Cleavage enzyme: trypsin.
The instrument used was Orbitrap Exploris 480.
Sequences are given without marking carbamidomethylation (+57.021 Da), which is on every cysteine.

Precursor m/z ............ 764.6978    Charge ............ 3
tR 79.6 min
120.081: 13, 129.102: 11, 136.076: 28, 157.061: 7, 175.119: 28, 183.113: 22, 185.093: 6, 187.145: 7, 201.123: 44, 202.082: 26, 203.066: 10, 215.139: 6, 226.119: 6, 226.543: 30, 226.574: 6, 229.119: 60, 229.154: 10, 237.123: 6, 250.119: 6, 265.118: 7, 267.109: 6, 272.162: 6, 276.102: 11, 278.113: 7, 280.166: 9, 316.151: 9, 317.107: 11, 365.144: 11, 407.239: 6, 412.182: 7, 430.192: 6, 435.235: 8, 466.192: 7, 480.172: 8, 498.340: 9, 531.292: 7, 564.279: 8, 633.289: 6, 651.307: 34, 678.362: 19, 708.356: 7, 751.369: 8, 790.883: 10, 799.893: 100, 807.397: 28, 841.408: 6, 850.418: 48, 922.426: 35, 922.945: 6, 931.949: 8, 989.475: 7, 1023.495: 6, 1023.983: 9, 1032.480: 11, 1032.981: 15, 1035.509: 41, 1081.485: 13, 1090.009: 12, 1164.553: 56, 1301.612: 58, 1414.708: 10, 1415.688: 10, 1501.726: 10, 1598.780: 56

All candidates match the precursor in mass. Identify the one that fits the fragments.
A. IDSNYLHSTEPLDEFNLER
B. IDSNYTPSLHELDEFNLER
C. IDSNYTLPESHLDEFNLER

Answer: B (IDSNYTPSLHELDEFNLER). The number of matched b and y ions is 13 for A, 21 for B and 15 for C.

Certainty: 0.99
Fragment matches: F immonium at 120.081, Y immonium at 136.076, y1 at 175.119, internal PS at 185.093, a2 at 201.123, internal SN at 202.082, internal DS at 203.066, b2 at 229.119, internal YT-CO at 237.123, internal NY-CO at 250.119, internal YT at 265.118, internal HE at 267.109, internal NY at 278.113, b3 at 316.151, internal DSN at 317.107, internal SNY at 365.144, b4-H2O at 412.182, b4 at 430.192, internal PSLH at 435.235, internal SNYT at 466.192, internal DSNY at 480.172, y4 at 531.292, internal PSLHE at 564.279, y10^2+ at 651.307, y5 at 678.362, y12^2+ at 751.369, y13-H2O^2+ at 790.883, y13^2+ at 799.893, y6 at 807.397, y14-H2O^2+ at 841.408, y14^2+ at 850.418, y7 at 922.426, y15-H2O^2+ at 922.945, y15^2+ at 931.949, y17-NH3^2+ at 1023.983, y17^2+ at 1032.480, y17^2+ iso1 at 1032.981, y8 at 1035.509, y18-NH3^2+ at 1081.485, y18^2+ at 1090.009, y9 at 1164.553, y10 at 1301.612, y11 at 1414.708, y12 at 1501.726, y13 at 1598.780